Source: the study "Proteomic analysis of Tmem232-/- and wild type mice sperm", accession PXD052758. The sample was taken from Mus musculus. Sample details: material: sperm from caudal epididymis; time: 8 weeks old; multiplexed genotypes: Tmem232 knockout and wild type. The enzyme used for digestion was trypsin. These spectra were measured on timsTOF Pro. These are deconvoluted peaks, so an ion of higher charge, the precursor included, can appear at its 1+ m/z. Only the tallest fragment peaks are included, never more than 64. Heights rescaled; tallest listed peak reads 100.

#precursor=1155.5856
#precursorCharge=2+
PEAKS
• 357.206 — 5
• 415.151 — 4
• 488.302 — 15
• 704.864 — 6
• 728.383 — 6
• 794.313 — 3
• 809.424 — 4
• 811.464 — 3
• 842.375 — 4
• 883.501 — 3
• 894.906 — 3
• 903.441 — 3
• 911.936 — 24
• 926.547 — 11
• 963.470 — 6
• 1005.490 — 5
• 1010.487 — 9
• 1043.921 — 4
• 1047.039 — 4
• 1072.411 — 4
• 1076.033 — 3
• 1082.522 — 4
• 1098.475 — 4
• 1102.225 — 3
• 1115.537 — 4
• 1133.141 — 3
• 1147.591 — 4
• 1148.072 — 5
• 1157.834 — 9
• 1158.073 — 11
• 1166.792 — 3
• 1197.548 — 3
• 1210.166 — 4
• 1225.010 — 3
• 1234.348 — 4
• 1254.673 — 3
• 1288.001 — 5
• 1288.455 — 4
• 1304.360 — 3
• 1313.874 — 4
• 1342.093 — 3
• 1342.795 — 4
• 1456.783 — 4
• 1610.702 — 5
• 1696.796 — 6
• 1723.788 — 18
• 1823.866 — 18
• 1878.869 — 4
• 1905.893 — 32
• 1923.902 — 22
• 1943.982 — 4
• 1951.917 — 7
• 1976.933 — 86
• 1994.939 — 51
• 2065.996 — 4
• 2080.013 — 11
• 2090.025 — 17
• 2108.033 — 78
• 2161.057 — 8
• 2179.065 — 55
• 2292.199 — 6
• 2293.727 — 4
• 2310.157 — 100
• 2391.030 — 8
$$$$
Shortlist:
- NDANPETHAFVTSPEIVTALAI (toss-up)
Observed mass: 2309.157 Da
Labelled peaks: 415.151 b4; 488.302 y5; 911.936 b17(2+); 926.547 y9; 1610.702 b15; 1723.788 b16; 1905.893 b18-H2O; 1923.902 b18; 1976.933 b19-H2O; 1994.939 b19; 2090.025 b20-H2O; 2108.033 b20; 2161.057 b21-H2O; 2179.065 b21; 2310.157 parent